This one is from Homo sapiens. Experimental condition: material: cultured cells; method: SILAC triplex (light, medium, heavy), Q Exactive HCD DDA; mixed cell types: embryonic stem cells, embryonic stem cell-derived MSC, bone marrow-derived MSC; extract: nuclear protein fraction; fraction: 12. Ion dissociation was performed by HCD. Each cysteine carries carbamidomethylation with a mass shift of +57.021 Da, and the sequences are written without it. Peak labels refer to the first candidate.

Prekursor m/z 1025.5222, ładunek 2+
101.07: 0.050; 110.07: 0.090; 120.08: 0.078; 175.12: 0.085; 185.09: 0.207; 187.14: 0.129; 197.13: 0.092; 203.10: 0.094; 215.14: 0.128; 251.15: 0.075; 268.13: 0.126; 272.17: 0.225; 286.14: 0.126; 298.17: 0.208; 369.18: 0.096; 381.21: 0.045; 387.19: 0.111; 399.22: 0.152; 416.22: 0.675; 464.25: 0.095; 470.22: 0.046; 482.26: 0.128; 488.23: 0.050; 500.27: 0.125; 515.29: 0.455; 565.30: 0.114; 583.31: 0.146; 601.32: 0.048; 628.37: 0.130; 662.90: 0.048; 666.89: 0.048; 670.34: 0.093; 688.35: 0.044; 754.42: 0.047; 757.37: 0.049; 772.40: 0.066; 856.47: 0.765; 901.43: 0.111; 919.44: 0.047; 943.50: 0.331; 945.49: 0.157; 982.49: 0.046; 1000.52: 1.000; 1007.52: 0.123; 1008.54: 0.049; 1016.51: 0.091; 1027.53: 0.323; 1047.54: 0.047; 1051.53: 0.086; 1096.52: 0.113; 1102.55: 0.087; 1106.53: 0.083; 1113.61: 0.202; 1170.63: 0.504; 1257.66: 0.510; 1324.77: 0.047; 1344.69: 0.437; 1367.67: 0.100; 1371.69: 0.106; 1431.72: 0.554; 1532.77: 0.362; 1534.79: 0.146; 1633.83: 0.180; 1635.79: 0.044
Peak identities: {"y1": 175.12, "y2": 272.17, "y4": 416.22, "y5": 515.29, "y6": 628.37, "y8": 856.47, "y9": 943.50, "y10": 1000.52, "y11": 1113.61, "y12": 1170.63, "y13": 1257.66, "y14": 1344.69, "y15": 1431.72, "y16": 1532.77, "y17": 1633.83, "b2": 215.14, "b2-18": 197.13, "b3-18": 298.17, "b4-18": 399.22, "b5-18": 500.27, "b6-18": 601.32, "b7-18": 688.35, "b10-18": 919.44, "a2": 187.14, "precursor-18^2": 1016.51, "SP internal": 185.09, "TT internal": 203.10}
Shortlist:
* ITTTTTSSSGLGSPMIVGSPR | 99%
Modifications: none
Molecular formula: C85H148N24O32S
Bonds covered: 16 of 20
Source protein: Myeloid-associated differentiation marker (MYADM, Q96S97)
Residues: 10-30
Protein's organism: Homo sapiens
Order not fixed by the main ion series: I1-T2, P14-M15, G18-S19